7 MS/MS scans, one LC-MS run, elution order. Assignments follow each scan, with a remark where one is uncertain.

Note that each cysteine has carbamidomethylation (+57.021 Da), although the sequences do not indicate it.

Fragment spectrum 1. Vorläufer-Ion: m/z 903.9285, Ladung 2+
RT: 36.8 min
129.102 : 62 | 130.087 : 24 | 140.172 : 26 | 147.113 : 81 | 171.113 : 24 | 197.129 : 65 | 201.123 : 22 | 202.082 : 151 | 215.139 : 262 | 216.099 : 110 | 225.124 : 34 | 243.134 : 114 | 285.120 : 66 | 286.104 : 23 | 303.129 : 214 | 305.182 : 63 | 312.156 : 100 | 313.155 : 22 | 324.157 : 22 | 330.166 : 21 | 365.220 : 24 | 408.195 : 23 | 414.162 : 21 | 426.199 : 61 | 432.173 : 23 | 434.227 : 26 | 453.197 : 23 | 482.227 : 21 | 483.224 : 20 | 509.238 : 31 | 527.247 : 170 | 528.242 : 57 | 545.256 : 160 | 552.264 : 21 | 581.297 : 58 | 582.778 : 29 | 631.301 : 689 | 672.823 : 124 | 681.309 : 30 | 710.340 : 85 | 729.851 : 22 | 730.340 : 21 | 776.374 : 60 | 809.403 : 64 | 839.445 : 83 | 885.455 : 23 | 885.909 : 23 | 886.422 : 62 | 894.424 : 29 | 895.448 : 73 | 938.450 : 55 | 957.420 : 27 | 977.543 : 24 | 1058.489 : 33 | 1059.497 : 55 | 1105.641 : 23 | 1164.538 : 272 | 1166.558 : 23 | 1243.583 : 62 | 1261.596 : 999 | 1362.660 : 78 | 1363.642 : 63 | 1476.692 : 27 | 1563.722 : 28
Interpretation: EISNTPPEEVEFEGTK via the M+1 peak (99%)
Modifications: none
Monoisotopic mass: 1804.8367 Da
Source protein: Amidase domain-containing protein (PSYICH_LOCUS7365, A0A9P0CU73)
Observed mass: 1805.842 Da (M+1 peak)
Peak assignments: 147.11 y1, 305.18 y3, 434.23 y4, 581.30 y5, 710.34 y6, 809.40 y7, 938.45 y8, 1164.54 y10, 582.78 y10^2+, 1261.60 y11, 631.30 y11^2+, 1362.66 y12, 1476.69 y13, 1563.72 y14, 243.13 b2, 330.17 b3, 545.26 b5, 129.10 y1-18, 130.09 y1-17, 1243.58 y11-18, 672.82 y12-18^2+, 729.85 y13-18^2+, 730.34 y13-17^2+, 225.12 b2-18, 312.16 b3-18, 426.20 b4-18, 527.25 b5-18, 215.14 a2, 894.42 precursor-18^2+, 201.12 IS internal, 202.08 SN internal, 216.10 NT internal, 285.12 SNT-18 internal, 303.13 SNT internal, 324.16 PPE internal, 453.20 PPEE internal, 552.26 PPEEV internal, 681.31 PPEEVE internal

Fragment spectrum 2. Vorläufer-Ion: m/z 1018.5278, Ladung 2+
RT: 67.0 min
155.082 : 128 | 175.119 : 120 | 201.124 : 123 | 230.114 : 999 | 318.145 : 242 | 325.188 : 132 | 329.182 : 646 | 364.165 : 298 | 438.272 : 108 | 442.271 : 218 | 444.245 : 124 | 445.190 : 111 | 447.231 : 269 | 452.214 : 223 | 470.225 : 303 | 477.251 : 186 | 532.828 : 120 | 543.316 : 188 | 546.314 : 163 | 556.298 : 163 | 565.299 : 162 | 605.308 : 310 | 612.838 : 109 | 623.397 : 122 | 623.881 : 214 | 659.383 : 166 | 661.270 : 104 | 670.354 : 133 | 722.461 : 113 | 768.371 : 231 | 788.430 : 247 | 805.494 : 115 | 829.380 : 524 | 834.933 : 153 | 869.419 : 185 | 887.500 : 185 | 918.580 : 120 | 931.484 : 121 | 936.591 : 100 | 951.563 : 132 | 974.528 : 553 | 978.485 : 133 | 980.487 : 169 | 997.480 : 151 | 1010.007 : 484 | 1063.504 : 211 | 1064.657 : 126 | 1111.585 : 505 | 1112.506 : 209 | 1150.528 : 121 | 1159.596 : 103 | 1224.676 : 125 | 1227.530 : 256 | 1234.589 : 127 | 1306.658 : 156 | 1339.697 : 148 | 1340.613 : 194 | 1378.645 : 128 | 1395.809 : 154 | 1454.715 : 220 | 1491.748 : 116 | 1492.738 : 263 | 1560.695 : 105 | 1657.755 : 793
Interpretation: VTDKVWFDITIGDEAIGR via the M+1 peak (85%)
Modifications: none
Monoisotopic mass: 2034.0422 Da
Source protein: Peptidyl-prolyl cis-trans isomerase (PSYICH_LOCUS11068, A0A9P0D631)
Observed mass: 2035.041 Da (M+1 peak)
Peak assignments: 175.12 y1, 931.48 y9, 1159.60 y11, 1306.66 y12, 1492.74 y13, 201.12 b2, 444.25 b4, 543.32 b5

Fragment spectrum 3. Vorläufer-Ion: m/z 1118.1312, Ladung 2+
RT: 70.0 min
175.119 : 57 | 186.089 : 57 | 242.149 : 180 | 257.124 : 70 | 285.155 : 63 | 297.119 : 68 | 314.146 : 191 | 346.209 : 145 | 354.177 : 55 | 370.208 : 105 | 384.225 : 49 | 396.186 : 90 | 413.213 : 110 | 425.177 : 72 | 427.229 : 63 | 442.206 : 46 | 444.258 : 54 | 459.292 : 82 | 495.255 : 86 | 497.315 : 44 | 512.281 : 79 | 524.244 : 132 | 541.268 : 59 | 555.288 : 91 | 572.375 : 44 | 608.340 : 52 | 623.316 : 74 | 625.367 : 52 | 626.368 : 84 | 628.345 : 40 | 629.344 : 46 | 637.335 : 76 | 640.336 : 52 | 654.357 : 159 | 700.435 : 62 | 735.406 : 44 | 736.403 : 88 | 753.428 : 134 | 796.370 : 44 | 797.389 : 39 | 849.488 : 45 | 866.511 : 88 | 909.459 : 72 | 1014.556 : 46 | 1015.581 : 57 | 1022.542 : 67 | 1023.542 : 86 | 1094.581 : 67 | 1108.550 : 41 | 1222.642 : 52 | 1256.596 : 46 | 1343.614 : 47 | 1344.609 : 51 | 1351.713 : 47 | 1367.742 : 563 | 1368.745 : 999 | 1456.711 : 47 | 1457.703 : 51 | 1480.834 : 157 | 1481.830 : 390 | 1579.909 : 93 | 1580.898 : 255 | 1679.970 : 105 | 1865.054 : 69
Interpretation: IQQGQVVLPQQWQQLLAQK via the M+2 peak (98%)
Modifications: none
Monoisotopic mass: 2232.2379 Da
Source protein: Uncharacterized protein (PSYICH_LOCUS1829, A0A9P0CFR6)
Observed mass: 2234.248 Da (M+2 peak)
Peak assignments: 346.21 y3, 459.29 y4, 572.38 y5, 700.44 y6, 1367.74 y11, 1480.83 y12, 242.15 b2, 370.21 b3, 427.23 b4, 555.29 b5, 654.36 b6, 753.43 b7, 866.51 b8, 637.34 b6-17, 736.40 b7-17, 849.49 b8-17, 285.16 GQV internal, 314.15 QQG internal, 354.18 PQQ internal, 384.23 GQVV internal, 413.21 QGQV internal, 442.21 QQGQ internal, 796.37 PQQWQQ internal, 1368.75 y11 isotope, 1481.83 y12 isotope

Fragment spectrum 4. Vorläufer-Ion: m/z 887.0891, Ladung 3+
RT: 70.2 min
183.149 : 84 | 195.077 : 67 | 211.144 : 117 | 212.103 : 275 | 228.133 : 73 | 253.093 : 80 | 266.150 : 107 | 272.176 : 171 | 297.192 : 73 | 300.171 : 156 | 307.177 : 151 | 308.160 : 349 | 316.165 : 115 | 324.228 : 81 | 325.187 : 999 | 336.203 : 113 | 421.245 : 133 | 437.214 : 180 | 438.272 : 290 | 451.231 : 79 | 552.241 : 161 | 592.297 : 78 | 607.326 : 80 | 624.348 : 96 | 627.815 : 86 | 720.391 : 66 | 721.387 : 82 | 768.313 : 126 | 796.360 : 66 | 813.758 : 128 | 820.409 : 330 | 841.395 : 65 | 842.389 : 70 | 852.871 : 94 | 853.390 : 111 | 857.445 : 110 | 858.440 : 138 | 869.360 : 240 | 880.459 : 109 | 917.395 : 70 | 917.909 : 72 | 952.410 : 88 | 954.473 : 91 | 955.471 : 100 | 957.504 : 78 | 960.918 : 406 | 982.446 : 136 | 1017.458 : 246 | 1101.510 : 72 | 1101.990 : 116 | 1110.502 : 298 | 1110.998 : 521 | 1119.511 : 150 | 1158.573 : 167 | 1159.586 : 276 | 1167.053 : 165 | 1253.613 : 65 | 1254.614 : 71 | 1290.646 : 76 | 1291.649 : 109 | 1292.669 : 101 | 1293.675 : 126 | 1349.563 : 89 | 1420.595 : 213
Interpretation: NPIIWISENGIADDHLTTDDFDR via the M+2 peak (99%)
Modifications: none
Monoisotopic mass: 2656.2405 Da
Source protein: Myrosinase 1-like (PSYICH_LOCUS346, A0A9P0CGB7)
Observed mass: 2658.245 Da (M+2 peak)
Peak assignments: 437.21 y3, 552.24 y4, 768.31 y6, 869.36 y7, 982.45 y8, 1119.51 y9, 1349.56 y11, 1420.60 y12, 852.87 y15^2+, 917.40 y16^2+, 960.92 y17^2+, 1017.46 y18^2+, 1110.50 y19^2+, 1167.05 y20^2+, 212.10 b2, 325.19 b3, 438.27 b4, 624.35 b5, 1101.51 y9-18, 952.41 y17-17^2+, 1101.99 y19-17^2+, 195.08 b2-17, 307.18 b3-18, 308.16 b3-17, 421.25 b4-17, 607.33 b5-17, 1291.65 b12-17, 297.19 a3, 183.15 PI-28 internal, 211.14 PI internal, 253.09 DH internal, 272.18 IW-28 internal, 300.17 IW internal, 324.23 PII internal, 1111.00 y19^2+ isotope

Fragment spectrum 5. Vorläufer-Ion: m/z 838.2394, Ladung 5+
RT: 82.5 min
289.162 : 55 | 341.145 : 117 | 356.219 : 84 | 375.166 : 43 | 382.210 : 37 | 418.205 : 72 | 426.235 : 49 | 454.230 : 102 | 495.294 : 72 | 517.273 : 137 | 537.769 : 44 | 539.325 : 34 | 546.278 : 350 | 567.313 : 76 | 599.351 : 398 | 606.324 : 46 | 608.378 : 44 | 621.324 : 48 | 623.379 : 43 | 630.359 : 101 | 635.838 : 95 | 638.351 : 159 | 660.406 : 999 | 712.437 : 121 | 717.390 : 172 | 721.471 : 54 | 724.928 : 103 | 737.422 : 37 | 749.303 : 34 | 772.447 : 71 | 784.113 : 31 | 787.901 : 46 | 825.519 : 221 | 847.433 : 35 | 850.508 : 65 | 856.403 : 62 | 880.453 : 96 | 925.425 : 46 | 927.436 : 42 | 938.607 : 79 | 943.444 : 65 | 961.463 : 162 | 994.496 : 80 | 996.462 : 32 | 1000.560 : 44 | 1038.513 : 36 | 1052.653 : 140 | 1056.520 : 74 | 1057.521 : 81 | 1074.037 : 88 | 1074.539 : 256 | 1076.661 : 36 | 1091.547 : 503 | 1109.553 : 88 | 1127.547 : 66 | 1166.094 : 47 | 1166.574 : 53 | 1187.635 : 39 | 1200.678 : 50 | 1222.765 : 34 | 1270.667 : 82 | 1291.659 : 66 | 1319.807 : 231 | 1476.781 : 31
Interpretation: LVINENYDIITLPENILAPTDDKEAVSIPNYSLVENR via the M+2 peak (85%)
Modifications: none
Monoisotopic mass: 4184.1529 Da
Source protein: Troponin I (PSYICH_LOCUS2233, A0A9P0G3I4)
Observed mass: 4186.161 Da (M+2 peak)
Peak assignments: 289.16 y2, 418.21 y3, 517.27 y4, 630.36 y5, 717.39 y6, 880.45 y7, 994.50 y8, 1091.55 y9, 546.28 y9^2+, 1291.66 y11, 1074.04 y19^2+, 1109.55 y20^2+, 1166.09 y21^2+, 961.46 b8, 1074.54 b9, 1187.64 b10, 537.77 y9-17^2+, 943.44 b8-18, 1057.52 b9-17, 1270.67 b11-18, 341.15 PEN internal, 375.17 PNY internal, 454.23 LPEN internal, 567.31 PENIL internal, 638.35 PENILA internal

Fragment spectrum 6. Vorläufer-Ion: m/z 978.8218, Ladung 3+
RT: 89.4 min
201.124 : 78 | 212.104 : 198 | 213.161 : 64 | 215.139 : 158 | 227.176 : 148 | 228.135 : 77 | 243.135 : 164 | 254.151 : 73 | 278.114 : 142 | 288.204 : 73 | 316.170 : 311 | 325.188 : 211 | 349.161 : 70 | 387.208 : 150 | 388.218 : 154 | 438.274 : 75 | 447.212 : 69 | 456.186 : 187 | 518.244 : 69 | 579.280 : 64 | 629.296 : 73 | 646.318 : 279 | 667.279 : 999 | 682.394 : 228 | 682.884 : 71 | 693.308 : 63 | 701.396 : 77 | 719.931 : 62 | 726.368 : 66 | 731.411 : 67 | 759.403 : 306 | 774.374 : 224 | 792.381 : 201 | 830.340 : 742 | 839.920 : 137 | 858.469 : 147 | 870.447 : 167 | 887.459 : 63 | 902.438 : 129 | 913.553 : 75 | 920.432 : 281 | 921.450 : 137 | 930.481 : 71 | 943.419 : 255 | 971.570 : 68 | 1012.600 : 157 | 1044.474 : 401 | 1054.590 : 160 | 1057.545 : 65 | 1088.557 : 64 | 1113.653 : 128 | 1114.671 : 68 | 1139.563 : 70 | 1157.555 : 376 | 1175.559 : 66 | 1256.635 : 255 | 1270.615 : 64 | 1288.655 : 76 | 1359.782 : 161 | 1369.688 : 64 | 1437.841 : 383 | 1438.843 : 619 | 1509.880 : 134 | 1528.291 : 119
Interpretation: LESTFDVQPGTIYNIVLTLYPNHGQD (99%)
Modifications: none
Monoisotopic mass: 2933.4447 Da
Source protein: Apolipophorin (PSYICH_LOCUS3168, A0A9P0CET2)
Observed mass: 2933.444 Da
Peak assignments: 456.19 y4, 667.28 y6, 830.34 y7, 943.42 y8, 1044.47 y9, 1157.56 y10, 579.28 y10^2+, 1256.64 y11, 1369.69 y12, 243.14 b2, 693.31 b6, 792.38 b7, 920.43 b8, 1175.56 b11, 1288.66 b12, 1139.56 y10-18, 774.37 b7-18, 902.44 b8-18, 1270.62 b12-18, 215.14 a2, 212.10 PN internal, 213.16 IV internal, 228.14 VQ internal, 278.11 YN internal, 325.19 VQP internal, 349.16 PNH internal, 646.32 PGTIYN internal

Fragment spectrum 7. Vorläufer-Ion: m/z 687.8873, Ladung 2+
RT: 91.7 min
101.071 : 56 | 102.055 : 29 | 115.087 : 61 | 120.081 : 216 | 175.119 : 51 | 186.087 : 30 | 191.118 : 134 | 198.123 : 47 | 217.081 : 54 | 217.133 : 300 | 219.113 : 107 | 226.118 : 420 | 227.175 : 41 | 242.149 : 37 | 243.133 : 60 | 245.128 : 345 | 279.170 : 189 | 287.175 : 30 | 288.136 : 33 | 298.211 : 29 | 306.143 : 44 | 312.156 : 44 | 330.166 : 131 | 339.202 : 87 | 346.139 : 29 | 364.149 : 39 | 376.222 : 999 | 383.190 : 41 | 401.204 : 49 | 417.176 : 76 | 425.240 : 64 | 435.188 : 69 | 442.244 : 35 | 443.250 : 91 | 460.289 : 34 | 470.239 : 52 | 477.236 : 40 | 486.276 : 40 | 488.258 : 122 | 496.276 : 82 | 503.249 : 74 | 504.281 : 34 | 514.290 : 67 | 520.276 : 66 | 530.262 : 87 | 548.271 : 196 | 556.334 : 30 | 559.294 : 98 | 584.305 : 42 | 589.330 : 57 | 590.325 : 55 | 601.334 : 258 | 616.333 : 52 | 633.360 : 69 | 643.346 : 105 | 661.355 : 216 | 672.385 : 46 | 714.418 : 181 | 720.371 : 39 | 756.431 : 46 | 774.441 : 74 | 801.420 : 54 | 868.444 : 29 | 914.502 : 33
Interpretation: YQ[+0.9840]AIILAAAGLNR (40%)
Observed mass: 1373.760 Da
Peak assignments: 175.12 y1, 601.33 y6, 672.39 y7, 364.15 b3, 477.24 b4, 590.33 b5, 774.44 b7, 442.24 y4-17, 584.31 y6-17, 346.14 b3-18, 756.43 b7-18

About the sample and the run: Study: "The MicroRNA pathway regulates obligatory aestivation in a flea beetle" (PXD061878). Sample species: Psylliodes chrysocephalus. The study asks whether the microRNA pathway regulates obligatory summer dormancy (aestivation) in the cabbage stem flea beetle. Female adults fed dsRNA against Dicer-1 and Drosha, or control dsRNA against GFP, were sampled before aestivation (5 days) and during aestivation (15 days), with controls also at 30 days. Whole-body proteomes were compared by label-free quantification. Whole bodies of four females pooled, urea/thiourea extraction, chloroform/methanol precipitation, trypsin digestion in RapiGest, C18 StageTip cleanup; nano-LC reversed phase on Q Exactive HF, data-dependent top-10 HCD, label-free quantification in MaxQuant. The sample: material: whole body, adult females (pool of 4). Proteins were subjected to digestion with trypsin. The technique used to fragment the peptides was HCD.